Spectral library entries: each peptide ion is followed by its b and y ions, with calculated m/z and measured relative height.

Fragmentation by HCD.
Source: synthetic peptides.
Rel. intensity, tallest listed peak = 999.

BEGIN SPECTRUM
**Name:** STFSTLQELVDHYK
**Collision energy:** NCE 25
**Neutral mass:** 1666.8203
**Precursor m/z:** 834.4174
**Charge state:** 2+
• 147.113 150 "y1"
• 189.087 190 "b2"
• 310.176 290 "y2"
• 336.155 200 "b3"
• 423.187 170 "b4"
• 447.235 340 "y3"
• 524.235 70 "b5"
• 562.262 599 "y4"
• 572.803 60 "y9^2+"
• 623.327 140 "y10^2+"
• 637.319 180 "b6"
• 661.330 450 "y5"
• 666.843 420 "y11^2+"
• 679.833 20 "b12^2+"
• 740.378 999 "y12^2+"
• 765.378 70 "b7"
• 774.414 400 "y6"
• 790.901 140 "y13^2+"
• 894.420 140 "b8"
• 903.457 639 "y7"
• 1007.504 130 "b9"
• 1031.516 909 "y8"
• 1106.573 90 "b10"
• 1144.600 619 "y9"
• 1221.600 70 "b11"
• 1245.647 430 "y10"
• 1332.679 440 "y11"
• 1358.659 140 "b12"
• 1479.748 140 "y12"
• 1521.722 90 "b13"
END SPECTRUM

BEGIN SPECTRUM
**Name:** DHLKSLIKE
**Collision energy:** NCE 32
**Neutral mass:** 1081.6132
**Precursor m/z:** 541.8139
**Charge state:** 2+
• 148.060 70 "y1"
• 253.093 999 "b2"
• 276.155 689 "y2"
• 347.698 20 "b6^2+"
• 366.177 430 "b3"
• 389.239 60 "y3"
• 468.287 430 "b8^2+"
• 484.300 310 "y8^2+"
• 494.272 80 "b4"
• 581.304 70 "b5"
• 589.356 100 "y5"
• 694.388 210 "b6"
• 717.451 240 "y6"
• 807.472 490 "b7"
• 830.535 230 "y7"
END SPECTRUM

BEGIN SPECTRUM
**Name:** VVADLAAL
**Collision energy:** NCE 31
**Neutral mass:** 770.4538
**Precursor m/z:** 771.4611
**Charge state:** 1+
• 132.102 30 "y1"
• 199.144 110 "b2"
• 203.139 60 "y2"
• 270.181 40 "b3"
• 385.208 330 "b4"
• 387.260 40 "y4"
• 498.292 470 "b5"
• 569.329 999 "b6"
• 573.324 50 "y6"
• 640.366 689 "b7"
END SPECTRUM

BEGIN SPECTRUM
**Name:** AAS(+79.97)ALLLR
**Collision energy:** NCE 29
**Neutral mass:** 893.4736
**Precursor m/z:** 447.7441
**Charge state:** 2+
• 143.081 330 "b2"
• 175.119 230 "y1"
• 257.689 120 "y4^2+"
• 288.203 320 "y2"
• 310.080 80 "b3"
• 401.287 999 "y3"
• 412.225 30 "y7^2+"
• 514.371 889 "y4"
• 585.408 470 "y5"
• 752.407 280 "y6"
END SPECTRUM

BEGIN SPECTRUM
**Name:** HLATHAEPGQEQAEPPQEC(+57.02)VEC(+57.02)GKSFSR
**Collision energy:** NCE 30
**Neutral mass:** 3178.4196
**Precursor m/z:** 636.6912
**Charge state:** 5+
• 175.119 10 "y1"
• 251.150 50 "b2"
• 348.174 20 "b10^3+"
• 380.690 70 "b7^2+"
• 391.188 40 "b11^3+"
• 409.219 20 "y3"
• 421.203 20 "y7^2+"
• 423.235 10 "b4"
• 429.217 10 "b8^2+"
• 433.874 10 "b12^3+"
• 457.553 50 "b13^3+"
• 457.728 100 "b9^2+"
• 496.251 90 "y4"
• 521.757 310 "b10^2+"
• 528.570 170 "y13^3+"
• 560.294 20 "b5"
• 560.920 839 "y14^3+"
• 586.278 250 "b11^2+"
• 615.274 40 "y10^2+"
• 631.331 40 "b6"
• 650.307 340 "b12^2+"
• 679.795 50 "y11^2+"
• 681.368 40 "y6"
• 685.826 180 "b13^2+"
• 743.824 60 "y12^2+"
• 750.347 100 "b14^2+"
• 760.374 290 "b7"
• 792.351 340 "y13^2+"
• 840.877 999 "y14^2+"
• 914.448 10 "b9"
• 940.917 10 "y16^2+"
• 970.441 70 "y8"
• 1042.506 10 "b10"
• 1069.510 20 "y9"
• 1171.549 40 "b11"
• 1229.540 20 "y10"
• 1358.583 20 "y11"
END SPECTRUM

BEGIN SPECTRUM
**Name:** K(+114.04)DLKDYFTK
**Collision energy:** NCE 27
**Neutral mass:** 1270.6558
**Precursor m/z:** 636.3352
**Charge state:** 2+
• 147.113 669 "y1"
• 248.160 969 "y2"
• 358.172 500 "b2"
• 395.229 250 "y3"
• 471.256 340 "b3"
• 512.759 80 "b7^2+"
• 515.266 40 "y8^2+"
• 558.292 919 "y4"
• 563.282 220 "b8^2+"
• 599.351 200 "b4"
• 673.319 350 "y5"
• 714.378 759 "b5"
• 801.414 340 "y6"
• 877.441 320 "b6"
• 914.498 859 "y7"
• 1024.510 999 "b7"
• 1029.525 330 "y8"
• 1125.557 689 "b8"
END SPECTRUM

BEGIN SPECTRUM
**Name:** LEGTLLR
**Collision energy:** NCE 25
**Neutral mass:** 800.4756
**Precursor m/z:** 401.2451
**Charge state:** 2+
• 175.119 30 "y1"
• 243.134 230 "b2"
• 288.203 30 "y2"
• 300.155 20 "b3"
• 401.287 40 "y3"
• 502.335 30 "y4"
• 559.356 999 "y5"
• 688.399 400 "y6"
END SPECTRUM

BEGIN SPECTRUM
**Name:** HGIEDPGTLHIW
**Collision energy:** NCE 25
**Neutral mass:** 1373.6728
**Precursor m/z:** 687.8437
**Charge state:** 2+
• 195.088 100 "b2"
• 205.097 200 "y1"
• 308.172 80 "b3"
• 318.181 100 "y2"
• 437.214 50 "b4"
• 455.240 100 "y3"
• 529.257 999 "b10^2+"
• 552.241 509 "b5"
• 568.324 20 "y4"
• 585.799 879 "b11^2+"
• 807.363 30 "b8"
• 823.446 350 "y7"
• 920.447 180 "b9"
• 938.473 30 "y8"
• 1057.506 90 "b10"
• 1067.516 50 "y9"
• 1170.590 80 "b11"
• 1180.600 40 "y10"
• 1237.621 80 "y11"
END SPECTRUM